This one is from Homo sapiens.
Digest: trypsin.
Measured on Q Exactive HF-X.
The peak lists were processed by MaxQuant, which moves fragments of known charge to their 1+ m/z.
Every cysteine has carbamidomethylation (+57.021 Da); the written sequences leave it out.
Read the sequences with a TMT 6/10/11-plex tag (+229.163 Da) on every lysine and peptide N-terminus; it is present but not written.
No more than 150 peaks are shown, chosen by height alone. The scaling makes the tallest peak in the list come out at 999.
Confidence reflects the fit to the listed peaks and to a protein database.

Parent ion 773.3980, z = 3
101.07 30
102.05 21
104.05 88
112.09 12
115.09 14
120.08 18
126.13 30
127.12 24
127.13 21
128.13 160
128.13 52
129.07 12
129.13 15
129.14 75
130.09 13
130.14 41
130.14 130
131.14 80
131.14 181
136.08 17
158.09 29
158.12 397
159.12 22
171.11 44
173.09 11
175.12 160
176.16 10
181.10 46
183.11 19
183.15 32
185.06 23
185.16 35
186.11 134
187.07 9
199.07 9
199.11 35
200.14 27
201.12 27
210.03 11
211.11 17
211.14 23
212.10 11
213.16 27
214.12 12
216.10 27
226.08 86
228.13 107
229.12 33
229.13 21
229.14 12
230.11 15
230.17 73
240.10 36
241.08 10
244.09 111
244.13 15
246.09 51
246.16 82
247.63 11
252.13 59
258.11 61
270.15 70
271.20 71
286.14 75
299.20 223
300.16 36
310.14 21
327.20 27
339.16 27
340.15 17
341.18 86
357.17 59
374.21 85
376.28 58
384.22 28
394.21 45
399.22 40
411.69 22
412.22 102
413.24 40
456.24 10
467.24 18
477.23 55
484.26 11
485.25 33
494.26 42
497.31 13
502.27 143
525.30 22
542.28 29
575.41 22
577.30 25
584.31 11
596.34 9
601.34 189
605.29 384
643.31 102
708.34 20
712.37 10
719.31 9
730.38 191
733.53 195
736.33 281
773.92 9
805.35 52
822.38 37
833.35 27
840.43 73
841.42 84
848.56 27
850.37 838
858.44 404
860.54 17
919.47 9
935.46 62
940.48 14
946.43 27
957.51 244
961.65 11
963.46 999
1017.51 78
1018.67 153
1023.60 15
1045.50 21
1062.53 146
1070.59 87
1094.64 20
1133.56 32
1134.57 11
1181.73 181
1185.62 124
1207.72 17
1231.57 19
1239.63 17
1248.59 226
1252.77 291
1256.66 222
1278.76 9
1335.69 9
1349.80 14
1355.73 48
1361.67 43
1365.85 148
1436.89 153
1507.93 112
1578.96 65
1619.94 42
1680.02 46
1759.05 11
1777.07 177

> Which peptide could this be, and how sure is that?
SCQMNLVADLVQEVQQAR
Certainty: secure

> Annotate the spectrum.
{"963.46": "b6", "850.37": "b5", "858.44": "y7", "605.29": "b3", "736.33": "b4", "957.51": "y8", "1248.59": "b9", "1256.66": "y11", "730.38": "y6", "601.34": "y5", "131.14": "reporter ion", "175.12": "y1", "128.13": "reporter ion", "1062.53": "b7", "502.27": "y4", "130.14": "reporter ion", "1185.62": "y10", "228.13": "internal-NL", "104.05": "imm. M", "1070.59": "y9", "374.21": "y3", "841.42": "y7-17", "246.16": "y2", "131.14": "reporter ion", "286.14": "internal-VAD", "129.14": "reporter ion", "840.43": "y7-18", "230.17": "whole tag", "935.46": "a6", "258.11": "internal-QE", "357.17": "internal-VQE", "477.23": "b2", "128.13": "reporter ion", "246.09": "internal-MN", "1355.73": "y12", "171.11": "internal-VA", "1361.67": "b10", "130.14": "reporter ion", "399.22": "internal-LVAD", "822.38": "a5", "240.10": "internal-QE-18", "300.16": "internal-ADL", "185.16": "internal-LV-28", "485.25": "y4-17", "229.12": "internal-DL", "1133.56": "b8", "101.07": "imm. Q", "126.13": "reporter ion", "158.09": "y1-17", "833.35": "b5-17", "946.43": "b6-17", "213.16": "internal-LV", "201.12": "internal-DL-28", "327.20": "internal-NLV", "200.14": "internal-NL-28", "577.30": "a3", "127.12": "reporter ion", "1045.50": "b7-17", "229.13": "y2-17", "102.05": "imm. E", "127.13": "reporter ion", "708.34": "a4", "1231.57": "b9-17", "1239.63": "y11-17", "129.13": "reporter ion", "230.11": "internal-QE-28", "940.48": "y8-17", "229.14": "internal-NL M+1", "112.09": "imm. R-17", "584.31": "y5-17", "484.26": "y4-18", "1134.57": "b8 M+1", "712.37": "y6-18", "456.24": "internal-DLVQ", "719.31": "b4-17", "187.07": "internal-AD"}

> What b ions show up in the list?
b2, b3, b4, b5, b6, b7, b8, b9 and b10.

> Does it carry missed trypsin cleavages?
Missed sites: 0.

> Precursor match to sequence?
Calculation gives m/z 773.3980, hence an error of 0.0 ppm.

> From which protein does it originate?
FAS-associated death domain protein (FADD, Q13158), residues 167 to 184.